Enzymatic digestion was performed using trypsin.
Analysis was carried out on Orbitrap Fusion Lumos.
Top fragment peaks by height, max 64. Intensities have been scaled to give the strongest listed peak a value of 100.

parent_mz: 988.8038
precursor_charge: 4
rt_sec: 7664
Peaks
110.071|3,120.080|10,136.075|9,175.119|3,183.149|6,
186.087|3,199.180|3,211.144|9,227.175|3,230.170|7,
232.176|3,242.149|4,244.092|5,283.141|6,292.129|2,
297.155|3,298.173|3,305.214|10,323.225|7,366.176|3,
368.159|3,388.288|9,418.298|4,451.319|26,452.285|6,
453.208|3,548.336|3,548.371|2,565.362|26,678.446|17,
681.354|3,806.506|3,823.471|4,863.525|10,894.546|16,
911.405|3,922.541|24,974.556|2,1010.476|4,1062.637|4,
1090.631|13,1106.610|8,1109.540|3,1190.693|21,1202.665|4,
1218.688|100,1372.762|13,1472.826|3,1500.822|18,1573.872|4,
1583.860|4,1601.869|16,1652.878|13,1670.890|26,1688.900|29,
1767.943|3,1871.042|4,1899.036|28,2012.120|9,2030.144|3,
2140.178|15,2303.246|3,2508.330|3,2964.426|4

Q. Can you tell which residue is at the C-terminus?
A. Lysine (K).

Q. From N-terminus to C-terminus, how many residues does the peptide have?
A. The peptide is 30 residues long.

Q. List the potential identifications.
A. (tmtpro)-RFQSVPAQPGQTSPLLQYFGILLDQGQLNK(tmtpro) 0.99

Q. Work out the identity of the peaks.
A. 120.080 imm. F, 136.075 imm. Y, 183.149 internal PL-CO, 186.087 internal GQ, 199.180 internal LL-CO, 211.144 internal PL, 227.175 internal LL, 242.149 internal LQ, 244.092 internal DQ, 283.141 internal QPG, 292.129 internal QY, 297.155 internal PAQ, 305.214 cleaved tag, 368.159 internal YFG, 451.319 y1, 452.285 internal PLLQ, 548.336 y2-NH3, 565.362 y2, 678.446 y3, 806.506 y4, 823.471 b4, 863.525 y5, 894.546 a5, 922.541 b5, 974.556 y6-NH3, 1062.637 a7, 1090.631 b7, 1106.610 y7, 1190.693 a8, 1202.665 y8-NH3, 1218.688 b8, 1372.762 b10, 1472.826 a11, 1500.822 b11, 1573.872 a12, 1583.860 b12-H2O, 1601.869 b12, 1670.890 b13-H2O, 1688.900 b13, 1767.943 b14-H2O, 1871.042 a15, 1899.036 b15, 2012.120 b16, 2140.178 b17, 2303.246 b18

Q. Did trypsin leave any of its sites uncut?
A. No cut occurred after R1, so the count is 1.

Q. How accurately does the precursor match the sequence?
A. Using the theoretical m/z of 988.8040, one obtains an error of -0.2 ppm.